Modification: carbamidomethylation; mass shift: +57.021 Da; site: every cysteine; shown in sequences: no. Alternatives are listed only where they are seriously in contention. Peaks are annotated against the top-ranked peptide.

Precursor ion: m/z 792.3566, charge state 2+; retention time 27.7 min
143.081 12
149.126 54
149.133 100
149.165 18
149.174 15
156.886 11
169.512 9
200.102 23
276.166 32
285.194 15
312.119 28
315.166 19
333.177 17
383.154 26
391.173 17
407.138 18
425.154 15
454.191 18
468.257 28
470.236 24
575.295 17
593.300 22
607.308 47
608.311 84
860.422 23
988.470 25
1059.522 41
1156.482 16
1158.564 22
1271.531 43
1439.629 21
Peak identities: 333.177 = y3 | 470.236 = y4 | 1156.482 = y9 | 1271.531 = y10 | 143.081 = b2 | 200.102 = b3 | 315.166 = y3-H2O
Candidates: {"AAGIDEQENWHEGK": 0.90}
Modifications: none; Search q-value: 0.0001; Precursor neutral mass: 1582.699 Da; Stretches of unproven order: E6-W10, E12-K14

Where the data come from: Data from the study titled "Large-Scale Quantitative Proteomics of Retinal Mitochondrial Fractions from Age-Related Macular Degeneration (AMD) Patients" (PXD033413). Sample from Homo sapiens. The sample: material: retinal pigment epithelium, organelle-enriched fraction; clinical group: early AMD (Minnesota Grading System stage 2). Digested with trypsin. MS used: Orbitrap Fusion Lumos.